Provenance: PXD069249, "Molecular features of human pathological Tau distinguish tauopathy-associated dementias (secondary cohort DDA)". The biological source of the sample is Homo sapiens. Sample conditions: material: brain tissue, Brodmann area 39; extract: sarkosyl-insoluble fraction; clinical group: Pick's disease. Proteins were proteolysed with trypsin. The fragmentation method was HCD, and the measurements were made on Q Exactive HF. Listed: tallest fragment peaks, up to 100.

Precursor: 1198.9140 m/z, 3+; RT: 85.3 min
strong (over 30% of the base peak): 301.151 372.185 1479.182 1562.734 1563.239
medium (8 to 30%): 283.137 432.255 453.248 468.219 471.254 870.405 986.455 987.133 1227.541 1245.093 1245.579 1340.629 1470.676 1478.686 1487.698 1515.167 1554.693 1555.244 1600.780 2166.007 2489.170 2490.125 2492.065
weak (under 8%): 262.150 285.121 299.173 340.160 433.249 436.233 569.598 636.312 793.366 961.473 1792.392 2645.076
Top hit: ATQAVPAPNQQPEVFC(+71.04)NQIFINNEWHDAVSR
Match probability: 90%
PTMs: propionamide on C16; Chemical formula: C158H236N46O49S; Monoisotopic mass: 3593.7110 Da; Explained intensity: 71%; Bond coverage: 11 of 30; Source protein: Aldehyde dehydrogenase, mitochondrial (ALDH2, P05091); Organism: Homo sapiens; Measured neutral mass: 3593.720 Da
Marked peaks: 1563.239 [y26^2 iso1], 372.185 [b4], 1562.734 [y26^2], 1479.182 [y24^2 iso1], 301.151 [b3], 1487.698 [y12], 1227.541 [y10], 471.254 [b5], 283.137 [b3-H2O], 453.248 [b5-H2O], 432.255 [y4], 1470.676 [y12-NH3], 1340.629 [y11], 2489.170 [y20], 1478.686 [y24^2], 1245.093 [y20^2], 1600.780 [y13], 468.219 [int PNQQ], 961.473 [b10-NH3], 262.150 [y2], 340.160 [int PNQ]